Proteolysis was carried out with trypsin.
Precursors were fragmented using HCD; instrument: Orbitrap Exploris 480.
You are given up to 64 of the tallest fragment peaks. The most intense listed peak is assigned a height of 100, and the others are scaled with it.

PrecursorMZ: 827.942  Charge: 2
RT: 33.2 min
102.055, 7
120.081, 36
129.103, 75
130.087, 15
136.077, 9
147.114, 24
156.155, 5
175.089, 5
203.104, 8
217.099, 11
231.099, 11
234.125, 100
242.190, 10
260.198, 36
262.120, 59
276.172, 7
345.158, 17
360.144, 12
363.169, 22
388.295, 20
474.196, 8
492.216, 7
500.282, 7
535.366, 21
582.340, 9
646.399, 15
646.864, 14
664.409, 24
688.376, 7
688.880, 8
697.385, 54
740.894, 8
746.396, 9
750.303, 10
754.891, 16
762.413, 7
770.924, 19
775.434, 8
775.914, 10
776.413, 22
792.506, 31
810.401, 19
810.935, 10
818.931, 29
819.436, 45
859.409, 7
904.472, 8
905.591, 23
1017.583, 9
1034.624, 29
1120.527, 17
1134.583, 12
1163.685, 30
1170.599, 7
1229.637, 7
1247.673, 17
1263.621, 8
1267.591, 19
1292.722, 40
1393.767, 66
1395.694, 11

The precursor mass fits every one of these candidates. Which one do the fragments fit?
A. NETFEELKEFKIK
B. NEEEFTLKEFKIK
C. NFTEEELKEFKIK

Answer: C
Matched b and y ion counts: 17 for A, 13 for B and 22 for C.

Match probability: 99%
Annotation:
234.125 → a2
129.103 → y1-H2O
1393.767 → y11
262.120 → b2
697.385 → y11++
819.436 → prec-NH3++
1292.722 → y10
120.081 → immonium F
260.198 → y2
792.506 → y6
1163.685 → y9
664.409 → y5
147.114 → y1
905.591 → y7
363.169 → b3
535.366 → y4
388.295 → y3
770.924 → y12++
1267.591 → b10
345.158 → b3-H2O
1120.527 → b9
754.891 → b12++
130.087 → y1-NH3
646.399 → y5-H2O
646.864 → y10++
360.144 → internal-TEE
1395.694 → b11
231.099 → internal-TE
750.303 → b6
242.190 → y2-H2O
582.340 → y9++
203.104 → internal-TE-CO
688.880 → y11-NH3++
762.413 → y12-NH3++
102.055 → immonium E
276.172 → internal-FK
492.216 → b4
688.376 → y11-H2O++